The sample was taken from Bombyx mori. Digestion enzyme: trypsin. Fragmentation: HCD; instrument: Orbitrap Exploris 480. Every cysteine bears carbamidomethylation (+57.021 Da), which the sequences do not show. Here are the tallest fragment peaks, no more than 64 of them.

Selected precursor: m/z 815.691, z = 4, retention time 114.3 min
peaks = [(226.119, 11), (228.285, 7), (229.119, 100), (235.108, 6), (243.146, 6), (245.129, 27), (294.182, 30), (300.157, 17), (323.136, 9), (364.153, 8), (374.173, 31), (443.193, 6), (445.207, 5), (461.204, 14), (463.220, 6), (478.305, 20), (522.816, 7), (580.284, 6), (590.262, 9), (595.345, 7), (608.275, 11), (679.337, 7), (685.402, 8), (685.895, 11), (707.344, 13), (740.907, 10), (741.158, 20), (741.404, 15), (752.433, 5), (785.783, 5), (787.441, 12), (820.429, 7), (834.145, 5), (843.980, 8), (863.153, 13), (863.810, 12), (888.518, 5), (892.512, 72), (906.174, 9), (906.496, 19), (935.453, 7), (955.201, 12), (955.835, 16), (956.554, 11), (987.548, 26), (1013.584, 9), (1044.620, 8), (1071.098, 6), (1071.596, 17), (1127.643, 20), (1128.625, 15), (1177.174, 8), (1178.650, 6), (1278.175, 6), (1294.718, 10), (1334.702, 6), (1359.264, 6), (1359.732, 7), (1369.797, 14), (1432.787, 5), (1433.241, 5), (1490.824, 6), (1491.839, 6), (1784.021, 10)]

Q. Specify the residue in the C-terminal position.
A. Lysine (K)

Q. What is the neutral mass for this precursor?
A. The value is 3258.735 Da, the product of (m/z − 1.00728) and 4.

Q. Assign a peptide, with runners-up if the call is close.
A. DLAPFESFVLDNKPLGFPLDRPVVDALFK
How sure: almost certain

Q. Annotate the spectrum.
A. b2 (229.119), int SF (235.108), int NK (243.146), int PF (245.129), y2 (294.182), b3 (300.157), int FES (364.153), int PFE (374.173), int APFE (445.207), int PFES (461.204), int ESFV (463.220), y4 (478.305), y9++ (522.816), y16+++ (595.345), int PFESF (608.275), y12++ (685.402), int PFESFV (707.344), y26++++ (740.907), y26++++ isotope (741.158), y26++++ 2nd isotope (741.404), y14++ (787.441), y22+++ (834.145), y15++ (843.980), y23+++ (863.153), y8 (888.518), y16++ (892.512), y24+++ (906.174), y25+++ (955.201), y17++ (956.554), y26+++ (987.548), y18++ (1013.584), y9 (1044.620), y19++ (1071.098), y20++ (1127.643), y21++ (1177.174), y12 (1369.797), y16 (1784.021)